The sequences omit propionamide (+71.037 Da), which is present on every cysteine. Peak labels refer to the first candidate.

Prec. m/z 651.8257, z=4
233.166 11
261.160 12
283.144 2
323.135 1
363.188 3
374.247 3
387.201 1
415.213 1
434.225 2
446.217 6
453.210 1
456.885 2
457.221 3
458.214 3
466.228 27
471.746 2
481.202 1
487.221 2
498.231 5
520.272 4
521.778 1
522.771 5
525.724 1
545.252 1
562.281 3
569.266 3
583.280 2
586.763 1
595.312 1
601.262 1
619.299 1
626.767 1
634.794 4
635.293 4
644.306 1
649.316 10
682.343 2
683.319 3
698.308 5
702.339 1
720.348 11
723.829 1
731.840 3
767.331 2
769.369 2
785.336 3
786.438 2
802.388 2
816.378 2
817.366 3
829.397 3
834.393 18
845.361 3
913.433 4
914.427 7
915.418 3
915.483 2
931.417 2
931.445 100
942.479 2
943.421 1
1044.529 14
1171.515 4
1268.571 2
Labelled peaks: y3+ (446.217); y4+ (583.280); y5+ (682.343); y6+ (769.369); y7+ (943.421); y9+ (1171.515); y10+ (1268.571); y10++ (634.794); y11++ (683.319); y12++ (731.840); b19+++ (720.348); y10++ M+1 (635.293)
Best hit: TVTIENHPHLPPPPMCSVHPCR
Match probability: 90%
Alternatives: none close
Formula: C113H178N34O31S3 | Monoisotopic mass: 2603.2559 Da | Share of listed intensity explained: 13% | Bond coverage: 9 of 21 | Measured neutral mass: 2603.274 Da | Stretches of unproven order: T1-L10, P14-M15, P20-R22

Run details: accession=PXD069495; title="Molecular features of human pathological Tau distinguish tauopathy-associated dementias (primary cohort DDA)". The biological material was derived from Homo sapiens. The sample: material: cerebral cortex; clinical group: chronic traumatic encephalopathy; extract: sarkosyl-insoluble fraction. The digest was prepared with trypsin. Instrument used: timsTOF Pro.